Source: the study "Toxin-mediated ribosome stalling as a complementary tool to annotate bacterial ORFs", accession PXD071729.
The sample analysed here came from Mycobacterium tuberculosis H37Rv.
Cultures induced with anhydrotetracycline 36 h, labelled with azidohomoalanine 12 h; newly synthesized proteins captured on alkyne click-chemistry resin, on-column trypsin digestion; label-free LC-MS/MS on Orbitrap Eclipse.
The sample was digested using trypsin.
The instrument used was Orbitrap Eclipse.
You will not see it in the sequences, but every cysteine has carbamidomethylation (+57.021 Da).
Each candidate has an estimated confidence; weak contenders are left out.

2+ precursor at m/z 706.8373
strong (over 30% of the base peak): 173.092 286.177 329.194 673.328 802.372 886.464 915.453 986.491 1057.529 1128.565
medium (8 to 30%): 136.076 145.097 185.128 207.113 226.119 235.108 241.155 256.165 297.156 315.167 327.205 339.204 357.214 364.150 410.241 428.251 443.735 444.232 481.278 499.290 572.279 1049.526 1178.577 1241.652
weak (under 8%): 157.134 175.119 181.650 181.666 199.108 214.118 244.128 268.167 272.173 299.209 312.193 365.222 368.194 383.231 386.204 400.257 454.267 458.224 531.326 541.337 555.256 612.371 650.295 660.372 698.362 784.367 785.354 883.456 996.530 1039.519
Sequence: YAEYPEEVSLGR 0.80
Neutral mass: 1411.660 Da
Matched peaks:
* 136.08 = Y immonium
* 175.12 = y1
* 207.11 = a2
* 235.11 = b2
* 364.15 = b3
* 386.20 = y7-H2O 2+
* 443.74 = y8 2+
* 531.33 = y5
* 660.37 = y6
* 886.46 = y8
* 1049.53 = y9
* 1178.58 = y10